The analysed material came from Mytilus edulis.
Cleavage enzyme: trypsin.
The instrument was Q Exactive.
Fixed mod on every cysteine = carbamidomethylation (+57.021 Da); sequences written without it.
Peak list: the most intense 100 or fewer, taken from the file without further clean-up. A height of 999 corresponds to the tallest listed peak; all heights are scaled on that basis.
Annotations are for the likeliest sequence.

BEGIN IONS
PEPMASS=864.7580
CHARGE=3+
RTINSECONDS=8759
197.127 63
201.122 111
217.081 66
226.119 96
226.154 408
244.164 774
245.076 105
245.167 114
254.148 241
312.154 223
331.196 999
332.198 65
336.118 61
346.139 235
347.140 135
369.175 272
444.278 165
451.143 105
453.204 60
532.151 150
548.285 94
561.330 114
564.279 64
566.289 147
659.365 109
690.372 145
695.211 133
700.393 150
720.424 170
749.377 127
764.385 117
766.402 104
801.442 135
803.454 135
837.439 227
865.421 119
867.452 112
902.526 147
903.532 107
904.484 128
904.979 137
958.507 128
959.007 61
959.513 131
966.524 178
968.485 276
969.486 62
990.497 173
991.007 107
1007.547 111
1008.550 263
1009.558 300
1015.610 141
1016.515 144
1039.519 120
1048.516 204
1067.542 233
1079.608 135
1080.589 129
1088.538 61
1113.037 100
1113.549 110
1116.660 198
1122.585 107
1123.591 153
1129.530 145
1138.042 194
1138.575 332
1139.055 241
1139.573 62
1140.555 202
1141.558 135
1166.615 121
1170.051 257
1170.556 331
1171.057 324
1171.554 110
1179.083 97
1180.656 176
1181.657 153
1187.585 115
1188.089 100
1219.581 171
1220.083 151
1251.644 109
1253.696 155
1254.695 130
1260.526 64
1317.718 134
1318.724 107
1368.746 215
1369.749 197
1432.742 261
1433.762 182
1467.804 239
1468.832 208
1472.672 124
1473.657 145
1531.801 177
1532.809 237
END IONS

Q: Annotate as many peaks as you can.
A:
244.164 y2+ +PK
331.196 y3+ +S
444.278 y4+ +I
720.424 y6+ +YL
867.452 y7+ +M(ox)
966.524 y8+ +V
1079.608 y9+ +I
1180.656 y10+ +T
1317.718 y11+ +H
659.365 y11++
1432.742 y12+ +D
1531.801 y13+ +V
766.402 y13++
904.484 y15++ +YI
990.497 y17++ +GD
1170.051 y20++ +DED
1219.581 y21++ +V
254.148 b3+ +GPV
369.175 b4+ +D
902.526 y8-CH4SO+
1015.610 y9-CH4SO+
1116.660 y10-CH4SO+
1368.746 y12-CH4SO+
1467.804 y13-CH4SO+
958.507 y17-CH4SO++
1039.519 y18-NH3++
1187.585 y21-CH4SO++
226.154 a3+
312.154 int. PVD
336.118 int. GDY
451.143 int. DGDY
453.204 int. VDHT
245.167 y2+ isotope
332.198 y3+ isotope
903.532 y8-CH4SO+ isotope
904.979 y15++ isotope
959.007 y17-CH4SO++ isotope
959.513 y17-CH4SO++ 2nd isotope
991.007 y17++ isotope
1170.556 y20++ isotope
1171.057 y20++ 2nd isotope
1171.554 y20++ 3rd isotope
1181.657 y10+ isotope
1188.089 y21-CH4SO++ isotope
1220.083 y21++ isotope
1318.724 y11+ isotope
1369.749 y12-CH4SO+ isotope
1532.809 y13+ isotope

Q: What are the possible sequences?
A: GPVDEDGDYIVDHTIVM(ox)YLISPK [very strong, 99%]

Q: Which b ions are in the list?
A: b3 and b4.

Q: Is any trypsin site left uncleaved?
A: None.

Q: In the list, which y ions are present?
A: y2, y3, y4, y6, y7, y8, y9, y10, y11, y12, y13, y15, y17, y20 and y21.